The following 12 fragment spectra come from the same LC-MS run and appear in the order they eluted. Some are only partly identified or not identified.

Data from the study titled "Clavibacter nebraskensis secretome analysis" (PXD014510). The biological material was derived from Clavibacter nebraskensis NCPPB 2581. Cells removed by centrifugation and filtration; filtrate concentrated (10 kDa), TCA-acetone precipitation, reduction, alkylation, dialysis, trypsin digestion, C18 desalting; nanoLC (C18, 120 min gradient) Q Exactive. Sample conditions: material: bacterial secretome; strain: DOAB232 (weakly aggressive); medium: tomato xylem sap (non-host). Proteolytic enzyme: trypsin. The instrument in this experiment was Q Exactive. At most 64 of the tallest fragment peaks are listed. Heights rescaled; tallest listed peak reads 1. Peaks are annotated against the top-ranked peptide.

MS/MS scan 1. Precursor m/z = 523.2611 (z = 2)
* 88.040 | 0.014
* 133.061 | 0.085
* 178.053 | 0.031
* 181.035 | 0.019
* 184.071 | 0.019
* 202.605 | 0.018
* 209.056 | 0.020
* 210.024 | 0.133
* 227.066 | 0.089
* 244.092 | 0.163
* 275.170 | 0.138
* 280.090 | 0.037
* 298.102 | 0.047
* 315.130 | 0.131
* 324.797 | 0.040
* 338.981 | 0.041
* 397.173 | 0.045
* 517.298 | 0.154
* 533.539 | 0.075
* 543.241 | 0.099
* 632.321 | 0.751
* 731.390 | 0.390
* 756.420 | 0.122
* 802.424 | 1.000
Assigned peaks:
y8 802.424
y6 632.321
y7 731.390
b2 244.092
y5 517.298
y3 275.170
b3 315.130
b2-NH3 227.066
b3-NH3 298.102
b4-NH3 397.173
a1 88.040
Potential peptides: {"DQAVDIEGAK": "99%"}
PTMs: none
Molecular formula: C43H72N12O18
Calculated mass: 1044.5088 Da
Error: -1.1 ppm
Protein's organism: Clavibacter nebraskensis
Residues whose order the peaks leave open: D1-Q2, I6-E7, G8-K10

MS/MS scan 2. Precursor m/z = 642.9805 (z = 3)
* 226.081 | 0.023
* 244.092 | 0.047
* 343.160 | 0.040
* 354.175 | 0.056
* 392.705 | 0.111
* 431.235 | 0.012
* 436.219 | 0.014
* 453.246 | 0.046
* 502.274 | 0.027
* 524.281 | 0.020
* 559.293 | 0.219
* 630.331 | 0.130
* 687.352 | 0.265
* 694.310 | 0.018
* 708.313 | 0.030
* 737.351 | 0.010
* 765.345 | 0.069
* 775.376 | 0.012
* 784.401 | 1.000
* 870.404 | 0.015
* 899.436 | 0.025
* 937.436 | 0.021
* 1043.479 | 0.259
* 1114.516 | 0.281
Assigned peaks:
y9 784.401
y13 1114.516
y8 687.352
y12 1043.479
y6 559.293
y7 630.331
y9++ 392.705
internal-PAGQ 354.175
b3-H2O 244.092
internal-PAGQV 453.246
b4-H2O 343.160
y5 502.274
y10 899.436
internal-PAGQVA 524.281
y18-NH3++ 775.376
y4 431.235
Potential peptides: {"SSSVPAGQVAGSDPGAGANAAR": "90%"}
PTMs: none
Molecular formula: C77H127N27O31
Calculated mass: 1925.9191 Da
Error: +0.3 ppm
Protein's organism: Clavibacter nebraskensis
Residues whose order the peaks leave open: S1-V9, G11-S12, N19-R22

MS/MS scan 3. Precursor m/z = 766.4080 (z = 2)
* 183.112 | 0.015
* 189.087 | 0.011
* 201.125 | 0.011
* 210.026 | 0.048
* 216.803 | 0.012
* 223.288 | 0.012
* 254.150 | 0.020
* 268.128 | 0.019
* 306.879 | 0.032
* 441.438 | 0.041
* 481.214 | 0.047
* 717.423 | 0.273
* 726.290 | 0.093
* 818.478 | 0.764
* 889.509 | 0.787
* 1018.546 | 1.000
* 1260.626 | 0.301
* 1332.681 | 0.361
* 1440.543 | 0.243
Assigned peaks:
y10 1018.546
y9 889.509
y8 818.478
y7 717.423
b3-H2O 254.150
b2-H2O 183.112
b2 201.125
Potential peptides: {"VTAGGQEATATASVLR": "90%"}
PTMs: none
Molecular formula: C63H110N20O24
Calculated mass: 1530.8002 Da
Error: +0.8 ppm
Protein's organism: Clavibacter nebraskensis
Residues whose order the peaks leave open: V1-T2, A3-Q6, A10-R16

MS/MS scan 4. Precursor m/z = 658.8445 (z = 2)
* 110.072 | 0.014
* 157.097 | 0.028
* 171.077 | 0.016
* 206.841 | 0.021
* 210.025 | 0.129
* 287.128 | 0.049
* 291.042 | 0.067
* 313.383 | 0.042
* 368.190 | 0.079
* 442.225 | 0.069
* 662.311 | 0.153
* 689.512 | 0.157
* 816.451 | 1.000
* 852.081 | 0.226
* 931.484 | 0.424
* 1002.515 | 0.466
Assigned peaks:
y7 816.451
y9 1002.515
y8 931.484
b5-H2O 368.190
b2 157.097
Potential peptides: {"VGSAADSALEQIR": "90%"}
PTMs: none
Molecular formula: C54H93N17O21
Calculated mass: 1315.6732 Da
Error: +1.0 ppm
Protein's organism: Clavibacter nebraskensis
Residues whose order the peaks leave open: V1-G2, S3-A4, S7-R13

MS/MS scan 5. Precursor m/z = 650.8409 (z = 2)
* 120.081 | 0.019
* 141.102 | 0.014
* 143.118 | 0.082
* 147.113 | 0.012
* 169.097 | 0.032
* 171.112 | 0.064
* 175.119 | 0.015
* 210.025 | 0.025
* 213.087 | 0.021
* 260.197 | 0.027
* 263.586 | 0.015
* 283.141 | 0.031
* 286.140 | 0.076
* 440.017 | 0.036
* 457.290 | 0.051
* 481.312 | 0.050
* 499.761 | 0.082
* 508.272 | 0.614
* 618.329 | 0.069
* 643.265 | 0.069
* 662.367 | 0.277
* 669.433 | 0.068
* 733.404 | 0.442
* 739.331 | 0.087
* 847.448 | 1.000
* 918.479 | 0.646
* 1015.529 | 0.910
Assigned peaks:
y8 847.448
y10 1015.529
y9 918.479
y10++ 508.272
y7 733.404
y6 662.367
y10-NH3++ 499.761
a2 143.118
b3 286.140
b2 171.112
internal-PA 169.097
internal-PAN 283.141
y2 260.197
internal-DP 213.087
internal-PA-CO 141.102
y1 147.113
Potential peptides: {"GLDPANASSDILK": "99%"}
PTMs: none
Molecular formula: C55H93N15O21
Calculated mass: 1299.6670 Da
Error: +0.2 ppm
Protein's organism: Clavibacter nebraskensis
Residues whose order the peaks leave open: G1-L2, S8-I11

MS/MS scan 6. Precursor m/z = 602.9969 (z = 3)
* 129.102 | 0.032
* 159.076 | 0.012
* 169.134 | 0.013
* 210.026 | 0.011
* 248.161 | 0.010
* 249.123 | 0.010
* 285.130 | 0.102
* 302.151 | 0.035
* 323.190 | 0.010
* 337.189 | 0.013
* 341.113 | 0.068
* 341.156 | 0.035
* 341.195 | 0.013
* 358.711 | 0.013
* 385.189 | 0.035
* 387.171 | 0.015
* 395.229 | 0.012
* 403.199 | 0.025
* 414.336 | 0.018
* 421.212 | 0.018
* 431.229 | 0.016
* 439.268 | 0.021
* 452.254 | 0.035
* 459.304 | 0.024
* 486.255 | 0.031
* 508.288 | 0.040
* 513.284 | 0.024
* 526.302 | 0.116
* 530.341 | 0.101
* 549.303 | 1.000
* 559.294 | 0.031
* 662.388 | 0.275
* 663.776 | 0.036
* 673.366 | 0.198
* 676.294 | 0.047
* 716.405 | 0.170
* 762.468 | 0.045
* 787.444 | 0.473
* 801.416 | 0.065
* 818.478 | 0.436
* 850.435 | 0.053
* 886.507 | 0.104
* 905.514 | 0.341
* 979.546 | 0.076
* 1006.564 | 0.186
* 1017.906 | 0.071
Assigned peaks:
y5 549.303
y8 818.478
y9 905.514
y6 662.388
b7 673.366
y10 1006.564
b6 526.302
b8 801.416
b6-H2O 508.288
y4 452.254
internal-PGF 302.151
y1-H2O 129.102
b10-H2O++ 486.255
y11-NH3++ 559.294
internal-PGFT 403.199
b5 439.268
internal-PVSF 431.229
b7++ 337.189
y3 395.229
internal-FT 249.123
y6-NH3++ 323.190
y2 248.161
Potential peptides: {"GGKPVSFQTSGVIPGFTK": "99%"}
PTMs: none
Molecular formula: C83H131N21O24
Calculated mass: 1805.9676 Da
Error: +0.7 ppm
Protein's organism: Clavibacter nebraskensis
Residues whose order the peaks leave open: G1-V5, G11-V12, T17-K18

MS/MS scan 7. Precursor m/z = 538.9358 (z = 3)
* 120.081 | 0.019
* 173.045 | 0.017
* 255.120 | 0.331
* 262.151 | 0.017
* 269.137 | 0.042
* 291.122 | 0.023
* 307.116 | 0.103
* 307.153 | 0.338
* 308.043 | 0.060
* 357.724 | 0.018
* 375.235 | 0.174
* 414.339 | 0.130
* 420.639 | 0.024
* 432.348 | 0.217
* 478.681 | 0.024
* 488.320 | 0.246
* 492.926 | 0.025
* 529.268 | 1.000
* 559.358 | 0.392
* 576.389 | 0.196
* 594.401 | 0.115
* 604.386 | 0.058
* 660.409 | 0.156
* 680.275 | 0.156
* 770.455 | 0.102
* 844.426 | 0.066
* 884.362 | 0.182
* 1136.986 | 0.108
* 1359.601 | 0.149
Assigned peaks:
y5 559.358
y4 488.320
b9 884.362
y3 375.235
b7 680.275
y6 660.409
y8-H2O 770.455
imm. F 120.081
y2 262.151
Potential peptides: {"TPYM(ox)GGGFGATALLSR": "90%"}
PTMs: oxidation on M4
Molecular formula: C71H111N19O22S
Calculated mass: 1613.7872 Da
Error: -1.0 ppm
Protein's organism: Clavibacter nebraskensis
Residues whose order the peaks leave open: T1-G7, F8-G9, S15-R16

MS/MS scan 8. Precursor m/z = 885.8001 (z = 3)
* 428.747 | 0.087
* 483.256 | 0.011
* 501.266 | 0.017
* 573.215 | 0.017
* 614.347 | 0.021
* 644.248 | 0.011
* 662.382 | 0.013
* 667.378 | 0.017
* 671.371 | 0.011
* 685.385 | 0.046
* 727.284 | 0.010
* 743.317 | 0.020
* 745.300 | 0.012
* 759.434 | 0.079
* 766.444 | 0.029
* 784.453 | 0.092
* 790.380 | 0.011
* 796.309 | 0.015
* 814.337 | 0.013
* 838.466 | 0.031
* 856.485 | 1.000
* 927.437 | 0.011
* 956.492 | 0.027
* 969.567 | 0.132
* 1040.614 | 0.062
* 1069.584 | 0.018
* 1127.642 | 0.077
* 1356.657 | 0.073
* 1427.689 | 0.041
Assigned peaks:
y8 856.485
y9 969.567
b9 784.453
y8++ 428.747
y7 759.434
y11 1127.642
b15 1356.657
y10 1040.614
b8 685.385
b16 1427.689
y8-H2O 838.466
b9-H2O 766.444
b11 956.492
b7 614.347
b12 1069.584
b6 501.266
b8-H2O 667.378
y6 662.382
b6-H2O 483.256
Potential peptides: {"LGSSGVLAVGDLGDDATSALPPSTTVVR": "99%"}
PTMs: none
Molecular formula: C113H191N31O42
Calculated mass: 2654.3763 Da
Error: +0.8 ppm
Protein's organism: Clavibacter nebraskensis
Residues whose order the peaks leave open: L1-V6, G10-D11, G13-D15, S23-R28

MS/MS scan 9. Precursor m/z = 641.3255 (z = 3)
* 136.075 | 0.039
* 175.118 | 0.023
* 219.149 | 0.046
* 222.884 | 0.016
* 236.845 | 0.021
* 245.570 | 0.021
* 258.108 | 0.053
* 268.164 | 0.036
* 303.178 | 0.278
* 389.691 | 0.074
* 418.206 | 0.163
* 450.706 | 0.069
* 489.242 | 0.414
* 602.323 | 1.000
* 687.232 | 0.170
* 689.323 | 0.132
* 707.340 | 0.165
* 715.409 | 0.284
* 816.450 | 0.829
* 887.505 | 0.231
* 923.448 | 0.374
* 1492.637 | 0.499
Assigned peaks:
y6 602.323
y8 816.450
y5 489.242
y7 715.409
y3 303.178
y9 887.505
b7 707.340
y4 418.206
b7-H2O 689.323
internal-AAD 258.108
imm. Y 136.075
y1 175.118
Potential peptides: {"QSAYSGLAADAATLLADGAR": "90%"}
PTMs: none
Molecular formula: C81H132N24O30
Calculated mass: 1920.9541 Da
Error: +0.3 ppm
Protein's organism: Clavibacter nebraskensis
Residues whose order the peaks leave open: Q1-L7, A8-A11, G18-A19

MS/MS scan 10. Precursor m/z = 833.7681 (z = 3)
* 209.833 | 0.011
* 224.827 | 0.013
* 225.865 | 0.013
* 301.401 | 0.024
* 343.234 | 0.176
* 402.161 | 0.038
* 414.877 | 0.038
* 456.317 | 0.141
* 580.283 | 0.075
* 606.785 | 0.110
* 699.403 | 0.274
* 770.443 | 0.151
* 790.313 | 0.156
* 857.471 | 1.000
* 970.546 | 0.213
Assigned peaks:
y9 857.471
y7 699.403
y10 970.546
y3 343.234
y8 770.443
y4 456.317
b12-H2O++ 606.785
b6 580.283
Potential peptides: {"VGSAHQLDTYGTLWLSAGADLPVK": "90%"}
PTMs: none
Molecular formula: C113H175N29O35
Calculated mass: 2498.2805 Da
Error: +0.8 ppm
Protein's organism: Clavibacter nebraskensis
Residues whose order the peaks leave open: V1-Q6, L7-W14, G18-D20, P22-K24

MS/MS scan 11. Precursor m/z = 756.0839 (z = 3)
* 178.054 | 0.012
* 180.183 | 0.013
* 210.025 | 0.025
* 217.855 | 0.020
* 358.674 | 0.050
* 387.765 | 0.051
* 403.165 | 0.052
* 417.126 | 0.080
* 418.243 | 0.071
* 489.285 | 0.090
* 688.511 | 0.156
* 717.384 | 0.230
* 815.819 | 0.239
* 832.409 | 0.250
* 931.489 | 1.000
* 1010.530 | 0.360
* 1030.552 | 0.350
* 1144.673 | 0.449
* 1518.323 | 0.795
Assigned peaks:
y9 931.489
b11 1010.530
y10 1030.552
y8 832.409
y7 717.384
y5 489.285
y4 418.243
Potential peptides: {"VGQALTGPQSAILVVDDLATAAR": "90%"}
PTMs: none
Molecular formula: C98H168N28O33
Calculated mass: 2265.2329 Da
Error: -1.3 ppm
Protein's organism: Clavibacter nebraskensis
Residues whose order the peaks leave open: V1-A11, D17-L18, T20-R23

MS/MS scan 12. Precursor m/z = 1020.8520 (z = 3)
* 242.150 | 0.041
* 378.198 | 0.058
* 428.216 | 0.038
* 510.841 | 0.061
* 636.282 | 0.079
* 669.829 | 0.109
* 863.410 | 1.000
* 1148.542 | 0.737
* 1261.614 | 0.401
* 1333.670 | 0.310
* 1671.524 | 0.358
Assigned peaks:
y9 863.410
y12 1148.542
y6 636.282
y4 378.198
b2 242.150
b4 428.216
Potential peptides: {"LQADPSIDGVLTLGGQYAIDAVGAVEESGSK": "60%"}